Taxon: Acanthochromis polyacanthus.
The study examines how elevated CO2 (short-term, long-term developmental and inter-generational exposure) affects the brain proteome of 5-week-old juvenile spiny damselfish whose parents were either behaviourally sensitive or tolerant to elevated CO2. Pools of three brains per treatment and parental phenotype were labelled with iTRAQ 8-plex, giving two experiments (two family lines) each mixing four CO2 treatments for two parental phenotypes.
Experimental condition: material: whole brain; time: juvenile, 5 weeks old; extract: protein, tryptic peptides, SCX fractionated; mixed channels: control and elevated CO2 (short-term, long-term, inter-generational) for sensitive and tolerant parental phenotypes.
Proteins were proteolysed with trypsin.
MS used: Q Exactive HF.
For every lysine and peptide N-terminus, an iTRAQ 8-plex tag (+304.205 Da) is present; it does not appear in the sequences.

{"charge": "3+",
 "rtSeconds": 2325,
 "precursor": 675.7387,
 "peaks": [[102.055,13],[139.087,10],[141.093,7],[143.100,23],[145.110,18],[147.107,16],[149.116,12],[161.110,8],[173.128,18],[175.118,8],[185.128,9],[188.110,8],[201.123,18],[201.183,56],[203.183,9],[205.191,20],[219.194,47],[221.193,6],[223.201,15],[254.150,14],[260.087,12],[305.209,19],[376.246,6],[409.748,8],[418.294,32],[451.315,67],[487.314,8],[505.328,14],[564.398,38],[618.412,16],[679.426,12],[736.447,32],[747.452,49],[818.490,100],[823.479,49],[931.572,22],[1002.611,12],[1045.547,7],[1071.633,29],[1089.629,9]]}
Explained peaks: 451.315 = y1+ | 564.398 = y2+ | 679.426 = y3+ | 736.447 = y4+ | 823.479 = y5+ | 418.294 = b1+ | 505.328 = b2+ | 618.412 = b3+ | 747.452 = b4+ | 818.490 = b5+ | 931.572 = b6+ | 1002.611 = b7+ | 487.314 = b2-H2O+ | 1071.633 = b8-H2O+ | 173.128 = int(SI-CO) | 185.128 = int(AL) | 201.123 = int(SI) | 260.087 = int(SGD) | 102.055 = imm(E) | 305.209 = intact tag
Proposed peptide: LSIEALASLSGDLK
Match confidence: very high
Monoisotopic mass: 2024.1979 Da; Backbone bonds with an ion: 12 of 13; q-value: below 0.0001; Precursor neutral mass: 2024.194 Da; Stretches of unproven order: S8-L9